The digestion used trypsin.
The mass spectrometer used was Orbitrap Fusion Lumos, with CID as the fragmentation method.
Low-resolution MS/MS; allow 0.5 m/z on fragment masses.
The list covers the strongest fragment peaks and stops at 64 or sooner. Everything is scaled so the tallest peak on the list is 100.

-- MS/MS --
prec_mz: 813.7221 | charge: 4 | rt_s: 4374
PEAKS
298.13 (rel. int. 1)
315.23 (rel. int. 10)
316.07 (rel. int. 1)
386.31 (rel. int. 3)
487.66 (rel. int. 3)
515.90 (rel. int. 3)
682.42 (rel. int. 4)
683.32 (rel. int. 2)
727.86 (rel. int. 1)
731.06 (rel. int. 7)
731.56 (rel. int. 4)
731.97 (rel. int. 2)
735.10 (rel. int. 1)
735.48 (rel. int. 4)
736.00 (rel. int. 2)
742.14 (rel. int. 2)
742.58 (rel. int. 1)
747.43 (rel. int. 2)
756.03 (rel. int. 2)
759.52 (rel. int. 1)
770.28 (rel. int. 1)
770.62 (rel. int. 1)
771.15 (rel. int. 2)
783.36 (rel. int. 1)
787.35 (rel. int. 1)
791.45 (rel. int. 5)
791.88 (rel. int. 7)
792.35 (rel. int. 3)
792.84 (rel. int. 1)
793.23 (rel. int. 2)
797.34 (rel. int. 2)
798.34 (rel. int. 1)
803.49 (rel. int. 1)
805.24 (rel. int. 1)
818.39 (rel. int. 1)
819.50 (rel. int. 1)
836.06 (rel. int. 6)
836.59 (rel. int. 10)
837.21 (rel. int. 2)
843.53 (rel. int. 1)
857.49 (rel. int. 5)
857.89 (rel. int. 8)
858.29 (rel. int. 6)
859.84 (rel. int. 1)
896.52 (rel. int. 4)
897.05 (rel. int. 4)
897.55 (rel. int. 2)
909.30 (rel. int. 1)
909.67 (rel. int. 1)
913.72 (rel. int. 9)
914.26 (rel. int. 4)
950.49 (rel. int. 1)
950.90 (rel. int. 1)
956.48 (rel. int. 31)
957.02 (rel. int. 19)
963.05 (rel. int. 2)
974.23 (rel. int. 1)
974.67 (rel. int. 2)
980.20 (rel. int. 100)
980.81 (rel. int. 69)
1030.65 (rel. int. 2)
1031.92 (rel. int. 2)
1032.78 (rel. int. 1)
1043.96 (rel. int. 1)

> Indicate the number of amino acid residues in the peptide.
It has 23 residues.

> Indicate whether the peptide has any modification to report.
Yes, as follows: a TMTpro tag on the N-terminus, a TMTpro tag on K8 and a TMTpro tag on K15.

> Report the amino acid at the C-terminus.
Alanine, i.e. A.

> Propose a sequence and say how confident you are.
[TMTpro]-AQGWAPLK[TMTpro]PLPPSAK[TMTpro]DPAQAPQA (confident, 99%)

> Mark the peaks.
y3 (315.23) | y4 (386.31) | y7 (682.42) | y8 (797.34) | y13 2+ (791.45) | y15 2+ (896.52) | b4 (747.43) | b8 2+ (731.06) | b16 3+ (857.89) | b18 3+ (913.72) | b19 3+ (956.48) | b20 3+ (980.20) | y7 iso1 (683.32) | y8 iso1 (798.34)

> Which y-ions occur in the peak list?
y3, y4, y7, y8, y13 and y15.

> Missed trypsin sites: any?
1 missed, following K15.

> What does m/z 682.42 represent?
That's y7 at m/z 682.42, in other words the last 7 residues (PAQAPQA), charge 1+.

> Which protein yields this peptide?
Copine-1 (CPNE1, Q99829), residues 515 to 537.